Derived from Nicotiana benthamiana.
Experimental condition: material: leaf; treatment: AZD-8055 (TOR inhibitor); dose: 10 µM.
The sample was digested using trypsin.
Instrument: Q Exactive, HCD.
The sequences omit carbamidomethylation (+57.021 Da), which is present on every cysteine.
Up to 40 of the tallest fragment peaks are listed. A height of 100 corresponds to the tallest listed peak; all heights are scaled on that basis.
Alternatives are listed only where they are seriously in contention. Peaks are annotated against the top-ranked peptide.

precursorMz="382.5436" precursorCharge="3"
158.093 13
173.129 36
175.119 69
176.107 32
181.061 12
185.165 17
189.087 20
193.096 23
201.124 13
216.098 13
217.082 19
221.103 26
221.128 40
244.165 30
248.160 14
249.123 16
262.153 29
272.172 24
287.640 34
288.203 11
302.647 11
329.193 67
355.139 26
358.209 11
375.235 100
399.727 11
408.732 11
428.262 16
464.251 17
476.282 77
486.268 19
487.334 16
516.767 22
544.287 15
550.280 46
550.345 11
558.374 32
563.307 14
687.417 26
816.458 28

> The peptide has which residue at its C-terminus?
Arginine, symbol R.

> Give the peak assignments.
158.093 (y1-NH3); 173.129 (a2); 175.119 (y1); 201.124 (b2); 288.203 (y2); 399.727 (y7-H2O²⁺); 408.732 (y7²⁺); 464.251 (y8-H2O²⁺); 487.334 (y4); 516.767 (y9²⁺); 558.374 (y5); 687.417 (y6); 816.458 (y7)

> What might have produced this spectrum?
LSEEEAAKLR
Est. probability: 99%
Also possible: n/a

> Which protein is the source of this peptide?
Acyl-coenzyme A oxidase (LOC104233747, A0A1U7X3Q7, Nicotiana sylvestris), residues 81 to 90; it is shared, with other genes numbering 3.

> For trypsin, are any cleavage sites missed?
Missed cleavage count: 1; located after K8.